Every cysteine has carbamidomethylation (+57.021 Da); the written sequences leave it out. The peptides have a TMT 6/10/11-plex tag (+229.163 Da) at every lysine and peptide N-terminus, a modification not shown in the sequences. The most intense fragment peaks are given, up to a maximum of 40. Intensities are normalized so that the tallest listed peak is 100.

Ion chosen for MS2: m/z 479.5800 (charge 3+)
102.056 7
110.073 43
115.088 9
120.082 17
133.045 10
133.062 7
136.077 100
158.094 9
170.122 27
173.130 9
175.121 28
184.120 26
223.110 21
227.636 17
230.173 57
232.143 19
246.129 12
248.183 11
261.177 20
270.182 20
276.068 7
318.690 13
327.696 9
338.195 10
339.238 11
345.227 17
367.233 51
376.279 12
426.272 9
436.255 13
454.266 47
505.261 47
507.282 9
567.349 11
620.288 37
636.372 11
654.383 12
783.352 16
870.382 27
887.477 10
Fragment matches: 175.121: y1 +R, 232.143: y2 +G, 345.227: y3 +I, 505.261: y4 +C, 620.288: y5 +D, 783.352: y6 +Y, 870.382: y7 +S, 367.233: b1 +H, 184.120: b1 2+, 454.266: b2 +S, 227.636: b2 2+, 567.349: b3 +L, 654.383: b4 +S, 327.696: b4 2+, 158.094: y1-NH3, 436.255: b2-H2O, 636.372: b4-H2O, 318.690: b4-H2O 2+, 339.238: a1, 426.272: a2, 276.068: DC internal, 110.073: imm. H, 133.045: imm. C(cam), 136.077: imm. Y, 230.173: cleaved tag
Top hit: HSLSYDCIGR [0.99]
Elemental formula: C58[13C]4H98N17[15N]O19S | Calculated mass: 1435.7081 Da | Precursor mass error: +7.0 ppm | Protein: Hydroxymethylglutaryl-CoA synthase, cytoplasmic (Hmgcs1, Q8JZK9) | Protein positions: 80-89 | Measured neutral mass: 1435.718 Da | Order not shown by the fragments: none

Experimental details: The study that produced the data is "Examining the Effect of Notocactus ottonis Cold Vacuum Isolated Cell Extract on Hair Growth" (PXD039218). Recorded for this sample: organism: Mus musculus; material: skin; treatment: vehicle (propylene glycol, ethanol, water); time: 1 week; fraction: 4. Enzyme used for proteolysis: trypsin. Recorded with HCD fragmentation (instrument: Q Exactive).